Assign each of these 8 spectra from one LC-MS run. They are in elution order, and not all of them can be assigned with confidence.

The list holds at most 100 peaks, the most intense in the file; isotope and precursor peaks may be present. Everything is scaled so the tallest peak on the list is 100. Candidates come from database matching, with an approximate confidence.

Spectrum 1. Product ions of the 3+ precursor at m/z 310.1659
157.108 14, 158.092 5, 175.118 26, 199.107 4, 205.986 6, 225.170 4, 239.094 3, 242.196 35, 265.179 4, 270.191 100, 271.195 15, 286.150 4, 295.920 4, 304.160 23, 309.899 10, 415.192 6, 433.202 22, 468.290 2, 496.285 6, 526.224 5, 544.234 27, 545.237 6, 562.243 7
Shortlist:
1) RLPEEQ(deam)R - confident
Matched peaks:
270.191 b2
242.196 a2
544.234 y4-H2O
175.118 y1
304.160 y2
433.202 y3
271.195 b2 M+1
157.108 y1-H2O
562.243 y4
415.192 y3-H2O
545.237 y4-H2O M+1
496.285 b4
158.092 y1-NH3
286.150 y2-H2O
468.290 a4

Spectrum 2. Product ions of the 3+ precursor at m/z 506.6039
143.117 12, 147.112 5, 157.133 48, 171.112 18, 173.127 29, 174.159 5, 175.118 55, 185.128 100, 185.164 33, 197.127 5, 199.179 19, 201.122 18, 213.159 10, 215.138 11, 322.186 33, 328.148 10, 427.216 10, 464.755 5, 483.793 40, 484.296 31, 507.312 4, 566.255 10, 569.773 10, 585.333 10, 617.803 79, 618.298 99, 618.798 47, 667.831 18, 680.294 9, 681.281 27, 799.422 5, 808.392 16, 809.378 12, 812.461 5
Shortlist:
1) IAVPTEVKNN(deam)EFR - probable
2) IAVPTEVKN(deam)NEFR - unlikely
Localization is not certain.
Matched peaks under the best match:
185.128 b2
617.803 y10²⁺
175.118 y1
157.133 a2
322.186 y2
171.112 AV internal
808.392 y6
143.117 AV-CO internal
566.255 y4
427.216 VPTE internal
328.148 PTE internal
680.294 y5
197.127 VP internal

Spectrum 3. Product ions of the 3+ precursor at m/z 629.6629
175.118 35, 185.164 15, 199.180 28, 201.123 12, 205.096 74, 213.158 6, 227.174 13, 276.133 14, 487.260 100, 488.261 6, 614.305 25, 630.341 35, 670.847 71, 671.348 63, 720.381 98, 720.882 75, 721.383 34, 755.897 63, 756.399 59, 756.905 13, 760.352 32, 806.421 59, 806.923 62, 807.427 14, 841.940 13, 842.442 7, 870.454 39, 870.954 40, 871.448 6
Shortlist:
1) FGATAVLVRPDGTN(deam)GPSAR - probable
Matched peaks:
487.260 y5
720.381 y14²⁺
720.882 y14²⁺ M+1
205.096 b2
670.847 y13²⁺
671.348 y13²⁺ M+1
755.897 y15²⁺
806.923 y16²⁺ M+1
756.399 y15²⁺ M+1
806.421 y16²⁺
870.954 y18²⁺ M+1
870.454 y18²⁺
175.118 y1
721.383 y14²⁺ M+2
760.352 y8
614.305 y12²⁺
185.164 VL-CO internal
276.133 b3
807.427 y16²⁺ M+2
841.940 y17²⁺
756.905 y15²⁺ M+2
842.442 y17²⁺ M+1
488.261 y5 M+1
213.158 VL internal
871.448 y18²⁺ M+2

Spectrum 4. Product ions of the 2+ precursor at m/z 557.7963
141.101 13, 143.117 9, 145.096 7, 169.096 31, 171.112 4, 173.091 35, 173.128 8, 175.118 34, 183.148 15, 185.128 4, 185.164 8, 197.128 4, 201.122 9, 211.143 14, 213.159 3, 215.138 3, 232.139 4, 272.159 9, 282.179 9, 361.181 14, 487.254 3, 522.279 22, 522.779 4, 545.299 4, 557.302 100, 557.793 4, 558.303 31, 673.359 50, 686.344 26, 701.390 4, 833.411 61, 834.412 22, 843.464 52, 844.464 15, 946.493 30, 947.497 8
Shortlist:
1) APLFEPVQ(deam)GR - confident
Matched peaks:
833.411 y7
175.118 y1
169.096 b2
946.493 y8
686.344 y6
522.279 y9²⁺
834.412 y7 M+1
183.148 PL-CO internal
211.143 PL internal
361.181 y3
141.101 a2
282.179 b3
947.497 y8 M+1
232.139 y2
522.779 y9²⁺ M+1
197.128 PV internal
557.793 precursor²⁺
487.254 PLFE internal

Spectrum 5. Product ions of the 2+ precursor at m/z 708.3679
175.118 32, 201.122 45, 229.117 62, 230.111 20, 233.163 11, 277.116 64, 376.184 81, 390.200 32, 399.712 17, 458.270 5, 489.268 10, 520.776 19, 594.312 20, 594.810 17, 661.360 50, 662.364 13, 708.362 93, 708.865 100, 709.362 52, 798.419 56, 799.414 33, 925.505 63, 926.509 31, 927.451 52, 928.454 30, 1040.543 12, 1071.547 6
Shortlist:
1) DLFIQ(deam)HGLTTNR - confident
Matched peaks:
708.865 precursor²⁺ M+1
708.362 precursor²⁺
376.184 b3
229.117 b2
798.419 y7
709.362 precursor²⁺ M+2
927.451 y8
661.360 y6
201.122 a2
175.118 y1
390.200 FIQ(deam) internal
928.454 y8 M+1
594.312 y10²⁺
520.776 y9²⁺
399.712 y7²⁺
594.810 y10²⁺ M+1
662.364 y6 M+1
1040.543 y9
489.268 b4

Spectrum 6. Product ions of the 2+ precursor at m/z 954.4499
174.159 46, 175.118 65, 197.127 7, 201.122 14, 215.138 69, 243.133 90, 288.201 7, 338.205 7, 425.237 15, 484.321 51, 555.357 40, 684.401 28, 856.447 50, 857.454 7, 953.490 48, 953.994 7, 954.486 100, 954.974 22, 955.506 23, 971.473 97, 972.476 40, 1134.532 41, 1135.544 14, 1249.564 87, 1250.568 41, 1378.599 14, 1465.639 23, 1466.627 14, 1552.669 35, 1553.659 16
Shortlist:
1) ELLSSQ(deam)DYN(deam)GDEAPVIR - confident
Matched peaks:
971.473 y9
243.133 b2
1249.564 y11
215.138 a2
175.118 y1
484.321 y4
856.447 y8
1134.532 y10
1250.568 y11 M+1
555.357 y5
972.476 y9 M+1
1552.669 y14
684.401 y6
1465.639 y13
1553.659 y14 M+1
425.237 b4-H2O
201.122 LS internal
1378.599 y12
1135.544 y10 M+1
197.127 PV internal
288.201 y2
857.454 y8 M+1
338.205 b3-H2O

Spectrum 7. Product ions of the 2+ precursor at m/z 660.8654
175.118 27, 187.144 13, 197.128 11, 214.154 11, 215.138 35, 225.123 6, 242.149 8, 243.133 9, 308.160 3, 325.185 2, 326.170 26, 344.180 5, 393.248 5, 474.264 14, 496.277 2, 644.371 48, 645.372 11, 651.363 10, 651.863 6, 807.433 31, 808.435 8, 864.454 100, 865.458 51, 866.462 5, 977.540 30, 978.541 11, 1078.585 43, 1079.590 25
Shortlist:
1) Q(deam)LTLGYGLALDR - probable
2) QLTLGYGLALDR with an M+1 precursor - unlikely
The 1 Da shift has two readings: isotope or deamidation.
Matched peaks under the best match:
864.454 y8
865.458 y8 M+1
644.371 y6
1078.585 y10
215.138 a2
807.433 y7
977.540 y9
175.118 y1
326.170 b3-H2O
1079.590 y10 M+1
474.264 y4
978.541 y9 M+1
645.372 y6 M+1
243.133 b2
242.149 GLA internal
808.435 y7 M+1
225.123 b2-H2O
344.180 b3
866.462 y8 M+2
496.277 b5-H2O

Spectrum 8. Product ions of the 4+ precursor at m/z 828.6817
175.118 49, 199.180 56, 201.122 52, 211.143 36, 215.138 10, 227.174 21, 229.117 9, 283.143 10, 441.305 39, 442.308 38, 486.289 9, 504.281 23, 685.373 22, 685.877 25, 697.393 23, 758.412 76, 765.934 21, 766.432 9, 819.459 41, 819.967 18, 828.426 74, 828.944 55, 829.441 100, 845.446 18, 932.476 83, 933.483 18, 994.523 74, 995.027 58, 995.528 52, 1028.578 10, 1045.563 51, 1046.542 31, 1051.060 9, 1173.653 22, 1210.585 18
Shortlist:
1) IITHPNFN(deam)GNTLDNDIMLIKLSSPATLNSR with an M+1 precursor - possible
2) IITHPN(deam)FNGNTLDNDIMLIKLSSPATLNSR with an M+1 precursor - unlikely
3) IITHPN(deam)FN(deam)GNTLDNDIMLIKLSSPATLNSR - unlikely
4) IITHPNFN(deam)GN(deam)TLDNDIMLIKLSSPATLNSR - unlikely
Matched peaks under the best match:
932.476 y9
758.412 y7
828.426 precursor⁴⁺
994.523 y18²⁺
995.027 y18²⁺ M+1
199.180 a2
201.122 LS internal
995.528 y18²⁺ M+2
1045.563 y10
175.118 y1
1173.653 y11
765.934 y14²⁺
227.174 b2
933.483 y9 M+1
845.446 y8
1210.585 b11
215.138 IT internal
229.117 LD internal
1051.060 y19²⁺
766.432 y14²⁺ M+1

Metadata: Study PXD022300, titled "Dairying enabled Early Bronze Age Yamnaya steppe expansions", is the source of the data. Ancient dental calculus from individuals of the western Eurasian steppe, from the Eneolithic to the Late Bronze Age, was analysed by shotgun palaeoproteomics. The aim was to detect dietary milk proteins and their animal source, and to test whether dairying began at the start of the Early Bronze Age. Each run is one individual's calculus extract. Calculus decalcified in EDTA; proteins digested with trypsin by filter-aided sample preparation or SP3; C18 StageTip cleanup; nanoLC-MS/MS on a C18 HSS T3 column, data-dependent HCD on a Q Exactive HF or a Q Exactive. Sample details: organism: Homo sapiens; material: dental calculus (ancient). Digestion enzyme: trypsin. Instrument = Q Exactive HF.